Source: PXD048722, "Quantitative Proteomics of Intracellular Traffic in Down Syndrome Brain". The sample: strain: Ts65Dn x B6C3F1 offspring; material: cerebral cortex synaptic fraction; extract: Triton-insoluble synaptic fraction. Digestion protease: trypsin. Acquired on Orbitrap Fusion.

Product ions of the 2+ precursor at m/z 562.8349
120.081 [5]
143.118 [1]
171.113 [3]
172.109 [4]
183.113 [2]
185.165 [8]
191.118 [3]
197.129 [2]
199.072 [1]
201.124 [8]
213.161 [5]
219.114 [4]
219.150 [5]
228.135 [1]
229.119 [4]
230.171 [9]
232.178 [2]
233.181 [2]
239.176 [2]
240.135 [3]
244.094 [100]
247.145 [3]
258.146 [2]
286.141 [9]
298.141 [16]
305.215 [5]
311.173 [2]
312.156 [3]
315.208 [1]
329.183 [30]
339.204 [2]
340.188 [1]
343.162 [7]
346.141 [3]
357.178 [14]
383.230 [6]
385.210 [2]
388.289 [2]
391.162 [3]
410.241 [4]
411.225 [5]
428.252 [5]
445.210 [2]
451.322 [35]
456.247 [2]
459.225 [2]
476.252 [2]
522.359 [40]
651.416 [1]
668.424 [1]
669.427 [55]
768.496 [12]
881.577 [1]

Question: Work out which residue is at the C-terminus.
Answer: That is lysine (K).

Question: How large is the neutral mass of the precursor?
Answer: Neutral mass: 1123.655 Da; formula: (m/z − 1.00728) × 2.

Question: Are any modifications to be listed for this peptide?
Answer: Yes. What should be reported: a TMTpro tag on K8.

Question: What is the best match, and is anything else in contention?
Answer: AGDLVFAK[+304.2071]
Estimated probability: 0.99
Alternative assignments: none close

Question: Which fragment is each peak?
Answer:
120.081 imm F
185.165 internal LV-CO
191.118 internal FA-CO
201.124 internal DL-CO
213.161 internal LV
219.114 internal FA
219.150 internal VF-CO
229.119 internal DL
244.094 b3
247.145 internal VF
286.141 internal GDL
305.215 tag ion
329.183 a4
357.178 b4
385.210 internal GDLV
428.252 a5
451.322 y1
456.247 b5
522.359 y2
651.416 y3-H2O
669.427 y3
768.496 y4
881.577 y5